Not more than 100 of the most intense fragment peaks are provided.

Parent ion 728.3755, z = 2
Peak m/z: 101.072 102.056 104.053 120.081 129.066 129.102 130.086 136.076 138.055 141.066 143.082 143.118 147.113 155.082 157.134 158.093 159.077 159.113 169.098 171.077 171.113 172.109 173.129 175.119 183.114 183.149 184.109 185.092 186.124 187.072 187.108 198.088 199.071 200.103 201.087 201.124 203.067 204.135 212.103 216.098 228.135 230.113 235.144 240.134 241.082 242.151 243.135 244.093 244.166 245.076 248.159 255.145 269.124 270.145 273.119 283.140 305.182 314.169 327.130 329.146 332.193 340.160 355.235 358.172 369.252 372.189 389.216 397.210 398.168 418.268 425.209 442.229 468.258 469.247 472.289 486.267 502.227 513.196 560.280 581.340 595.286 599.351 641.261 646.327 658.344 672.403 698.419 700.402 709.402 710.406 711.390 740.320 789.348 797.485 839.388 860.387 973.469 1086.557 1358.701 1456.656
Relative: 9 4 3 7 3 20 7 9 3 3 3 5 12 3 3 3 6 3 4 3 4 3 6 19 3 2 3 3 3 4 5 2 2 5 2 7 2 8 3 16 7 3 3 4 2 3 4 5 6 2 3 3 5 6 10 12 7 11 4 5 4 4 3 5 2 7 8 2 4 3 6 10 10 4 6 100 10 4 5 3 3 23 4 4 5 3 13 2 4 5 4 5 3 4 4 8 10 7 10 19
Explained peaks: a2 at 101.072, imm E at 102.056, b2 at 129.066, y1-H2O at 129.102, y1-NH3 at 130.086, y1 at 147.113, y2-H2O at 186.124, y2-NH3 at 187.108, GTG-H2O internal at 198.088, y2 at 204.135, b3-H2O at 212.103, GTG internal at 216.098, b3 at 230.113, b4-H2O at 269.124, PGQ internal at 283.140, y3 at 332.193, PGQG internal at 340.160, y4-NH3 at 372.189, y4 at 389.216, b5-H2O at 398.168, DQVV internal at 442.229, y5 at 486.267, b6-H2O at 513.196, y6 at 599.351, y7 at 698.419, b8-H2O at 740.320, y8 at 797.485, b9-H2O at 839.388
Assignment: AGTGEDQVVLPGQGK [0.99]
Chemical formula: C61H102N18O23
Calculated mass: 1454.7365 Da
Precursor error: -0.1 ppm
Matched intensity: 46%
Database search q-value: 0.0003
Source protein: Zinc finger protein 646 (ZNF646, O15015)
Residues: 1626-1640
Protein's organism: Homo sapiens
Measured neutral mass: 1454.736 Da

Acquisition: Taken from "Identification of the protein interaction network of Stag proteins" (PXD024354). Taxonomy: Homo sapiens. Sample conditions: strain: HCT116 RAD21-mAID-mClover OsTIR1; material: chromatin-bound protein immunoprecipitate. Enzyme: trypsin. Run on Q Exactive. Processing: isotope clusters collapsed and converted to charge 1; other peaks left as measured.